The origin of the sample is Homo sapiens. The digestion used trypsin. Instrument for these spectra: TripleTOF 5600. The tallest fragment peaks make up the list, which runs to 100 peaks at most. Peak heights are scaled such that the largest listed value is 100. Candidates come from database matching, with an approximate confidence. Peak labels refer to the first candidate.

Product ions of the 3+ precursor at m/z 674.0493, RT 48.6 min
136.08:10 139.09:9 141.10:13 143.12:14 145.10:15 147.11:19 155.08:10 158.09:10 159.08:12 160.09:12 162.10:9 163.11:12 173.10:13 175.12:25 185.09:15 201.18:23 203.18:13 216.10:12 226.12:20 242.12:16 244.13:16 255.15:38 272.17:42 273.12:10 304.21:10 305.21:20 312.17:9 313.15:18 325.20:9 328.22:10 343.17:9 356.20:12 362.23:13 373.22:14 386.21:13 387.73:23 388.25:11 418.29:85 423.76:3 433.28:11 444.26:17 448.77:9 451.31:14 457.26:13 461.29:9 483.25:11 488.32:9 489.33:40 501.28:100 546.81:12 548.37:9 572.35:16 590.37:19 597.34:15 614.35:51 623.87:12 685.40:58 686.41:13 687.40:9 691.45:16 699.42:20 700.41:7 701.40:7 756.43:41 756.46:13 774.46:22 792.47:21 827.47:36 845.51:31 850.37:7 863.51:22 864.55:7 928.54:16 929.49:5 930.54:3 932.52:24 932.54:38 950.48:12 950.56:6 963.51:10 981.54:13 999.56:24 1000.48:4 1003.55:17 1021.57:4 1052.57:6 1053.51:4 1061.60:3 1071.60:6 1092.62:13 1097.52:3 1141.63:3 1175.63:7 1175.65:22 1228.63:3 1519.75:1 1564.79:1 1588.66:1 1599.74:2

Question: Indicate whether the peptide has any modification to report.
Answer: Yes, the following: an iTRAQ 8-plex tag on the N-terminus.

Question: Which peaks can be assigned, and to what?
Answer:
y1+ 175.12
y2+ 272.17
y3+ 373.22
y4+ 444.26
y5+ 501.28
y6+ 614.35
y7+ 685.40
y8+ 756.43
y9+ 827.47
y11+ 999.56
b1+ 418.29
b2+ 489.33
b3+ 590.37
b5+ 792.47
b6+ 863.51
b7+ 950.56
b8+ 1021.57
b9+ 1092.62
y1-NH3+ 158.09
y2-NH3+ 255.15
y3-NH3+ 356.20
y6-NH3+ 597.34
y11-H2O+ 981.54
y12-H2O+ 1052.57
b5-H2O+ 774.46
b6-H2O+ 845.51
b7-H2O+ 932.54
b10-H2O+ 1175.65
int AAT-H2O 226.12
int AAT 244.13

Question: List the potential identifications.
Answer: [+304.2054]-IATTTASAATAAAIGATPR, 0.99

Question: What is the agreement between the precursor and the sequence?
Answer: m/z (calc) = 674.0495; error = -0.3 ppm.

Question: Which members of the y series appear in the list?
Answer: y1, y2, y3, y4, y5, y6, y7, y8, y9 and y11.